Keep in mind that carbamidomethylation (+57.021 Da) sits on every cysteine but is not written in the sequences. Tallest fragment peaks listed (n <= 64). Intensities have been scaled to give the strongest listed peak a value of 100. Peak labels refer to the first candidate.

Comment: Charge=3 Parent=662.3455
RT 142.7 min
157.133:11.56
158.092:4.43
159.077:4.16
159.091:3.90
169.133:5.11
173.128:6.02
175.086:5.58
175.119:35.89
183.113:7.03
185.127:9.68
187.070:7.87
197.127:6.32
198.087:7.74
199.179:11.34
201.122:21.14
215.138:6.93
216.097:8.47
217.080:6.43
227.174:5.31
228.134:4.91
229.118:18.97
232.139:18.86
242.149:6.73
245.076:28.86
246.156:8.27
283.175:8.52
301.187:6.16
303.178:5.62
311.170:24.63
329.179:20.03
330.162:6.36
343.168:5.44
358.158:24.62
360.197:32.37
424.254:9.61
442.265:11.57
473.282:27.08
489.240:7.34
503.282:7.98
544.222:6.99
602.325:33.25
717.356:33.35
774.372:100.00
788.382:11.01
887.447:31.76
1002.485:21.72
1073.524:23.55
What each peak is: y1 175.119; y2 232.139; y3 360.197; y4 473.282; y5 602.325; y6 717.356; y7 774.372; y8 887.447; y9 1002.485; y10 1073.524; b3 216.097; b4 329.179; b5 442.265; y1-NH3 158.092; y3-NH3 343.168; b3-H2O 198.087; b4-H2O 311.170; b5-H2O 424.254; a4 301.187; int IA-CO 157.133; int GT 159.077; int IA 185.127; int AD 187.070; int TL-H2O 197.127; int LL-CO 199.179; int ID-CO 201.122; int TL 215.138; int DE-CO 217.080; int LL 227.174; int ID 229.118; int LQ 242.149; int DE 245.076; int IDE 358.158
Top candidate: GGTLLIDEIADIGDELQGR, probability 99%
Mass error: +1.7 ppm
Share of listed intensity explained: 87%
Bonds covered: 13 of 18
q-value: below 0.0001

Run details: The study covers Alteromonas macleodii and Ruegeria pomeroyi DSS-3. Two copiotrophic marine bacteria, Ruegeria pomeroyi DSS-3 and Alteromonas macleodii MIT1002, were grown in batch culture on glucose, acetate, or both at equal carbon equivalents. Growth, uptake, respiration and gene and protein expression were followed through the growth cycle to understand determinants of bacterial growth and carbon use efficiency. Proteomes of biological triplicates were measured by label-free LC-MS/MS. Sample conditions: strain: DSS-3; material: cells; medium: acetate. Digested with trypsin. For these measurements the instrument was Orbitrap Fusion.